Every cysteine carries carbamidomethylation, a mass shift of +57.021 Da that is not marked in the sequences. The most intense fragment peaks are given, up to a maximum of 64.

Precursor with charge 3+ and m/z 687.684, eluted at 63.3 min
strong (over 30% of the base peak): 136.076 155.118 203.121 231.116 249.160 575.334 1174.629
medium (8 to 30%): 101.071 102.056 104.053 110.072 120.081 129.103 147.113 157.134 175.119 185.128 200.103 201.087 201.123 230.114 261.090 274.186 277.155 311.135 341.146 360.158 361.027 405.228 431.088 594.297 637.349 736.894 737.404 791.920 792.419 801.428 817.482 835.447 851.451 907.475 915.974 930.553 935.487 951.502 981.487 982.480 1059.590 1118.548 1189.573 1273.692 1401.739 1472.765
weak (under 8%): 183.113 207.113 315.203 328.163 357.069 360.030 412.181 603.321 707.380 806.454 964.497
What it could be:
#1 VMETQAQVDELKGIMVRN: 90%
Theoretical neutral mass: 2060.0394 Da
Explained intensity: 40%
Bond coverage: 10 of 17
Protein match: Vesicle-associated membrane protein 7 (VAMP7, P51809)
Location: 126-143
Organism: Homo sapiens
Stretches of unproven order: T4-Q5, K12-N18
Annotation:
m/z 101.071: immonium Q
m/z 102.056: immonium E
m/z 104.053: immonium M
m/z 203.121: a2
m/z 231.116: b2
m/z 328.163: internal-QAQ
m/z 360.158: b3
m/z 637.349: y11²⁺
m/z 736.894: y13²⁺
m/z 791.920: y14-H2O²⁺
m/z 792.419: y14-NH3²⁺
m/z 817.482: y7
m/z 851.451: y15²⁺
m/z 907.475: y16-NH3²⁺
m/z 915.974: y16²⁺
m/z 930.553: y8
m/z 981.487: y17²⁺
m/z 1059.590: y9
m/z 1174.629: y10
m/z 1273.692: y11
m/z 1401.739: y12
m/z 1472.765: y13

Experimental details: The sample originates from Homo sapiens. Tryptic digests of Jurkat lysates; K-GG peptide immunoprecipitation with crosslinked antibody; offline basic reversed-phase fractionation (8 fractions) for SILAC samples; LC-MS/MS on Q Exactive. Sample details: extract: K-GG peptide immunoprecipitation; treatment: none. The experiment used HCD for fragmentation.